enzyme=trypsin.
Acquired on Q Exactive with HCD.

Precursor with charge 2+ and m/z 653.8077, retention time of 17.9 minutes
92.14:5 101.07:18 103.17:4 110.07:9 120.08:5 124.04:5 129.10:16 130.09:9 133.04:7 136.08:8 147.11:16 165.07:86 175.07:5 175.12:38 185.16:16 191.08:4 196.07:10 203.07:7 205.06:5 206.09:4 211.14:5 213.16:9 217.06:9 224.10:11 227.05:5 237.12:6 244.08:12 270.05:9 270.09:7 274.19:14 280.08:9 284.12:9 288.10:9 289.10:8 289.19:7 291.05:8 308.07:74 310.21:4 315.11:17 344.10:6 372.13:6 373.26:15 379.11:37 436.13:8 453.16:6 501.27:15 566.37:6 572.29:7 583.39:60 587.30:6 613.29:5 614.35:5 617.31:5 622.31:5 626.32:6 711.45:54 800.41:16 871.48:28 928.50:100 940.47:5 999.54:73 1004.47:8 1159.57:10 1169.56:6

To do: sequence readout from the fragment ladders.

The 2+ precursor at m/z 653.8077 corresponds to a neutral mass of 1305.601 Da.

Here is the y series, read from the C-terminus and starting from water plus a proton (19.018):
y1 175.12: +156.10 = R
y2 274.19: +99.07 = V
y3 373.26: +99.07 = V
y5 583.39: +210.13 = a gap (could be L/I + P, in either order)
y ion 711.45: +128.06 = a gap (could be Q, or A + G, in either order)
y ion 871.48: +160.03 = C(+57.02)
y ion 928.50: +57.02 = G
y ion 999.54: +71.04 = A
y ion 1159.57: +160.03 = C(+57.02)
End of the y ladder to MH+: 147.04 = M(+15.99)

b ladder, read from the N-terminal end, beginning with a proton (1.007):
b2 308.07: +307.06 = a gap (could be C(+57.02) + M(+15.99), in either order)
b3 379.11: +71.04 = A
b4 436.13: +57.02 = G

Putting the steps together: M[+15.9949]C[+57.0215]AGC[+57.0215][gap 128.06][gap 210.13]VVR. This is not a full sequence.

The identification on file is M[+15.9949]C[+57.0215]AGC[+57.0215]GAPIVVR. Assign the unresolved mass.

128.06: GA, 128.059 by calculation
210.13: PI, 210.137 by calculation
The peptide's calculated mass is 1305.599 Da.

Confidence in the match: firm, 99%
Explained peaks:
  133.04 C(cam) immonium
  175.12 y1
  185.16 int IV-28
  211.14 int PI
  213.16 int IV
  244.08 b2-64
  274.19 y2
  280.08 a2
  289.10 int C[+57.0215]AG
  308.07 b2
  310.21 int PIV
  315.11 b3-64
  372.13 b4-64
  373.26 y3
  379.11 b3
  436.13 b4
  566.37 y5-17
  583.39 y5
  711.45 y7
  871.48 y8
  928.50 y9
  999.54 y10
  1159.57 y11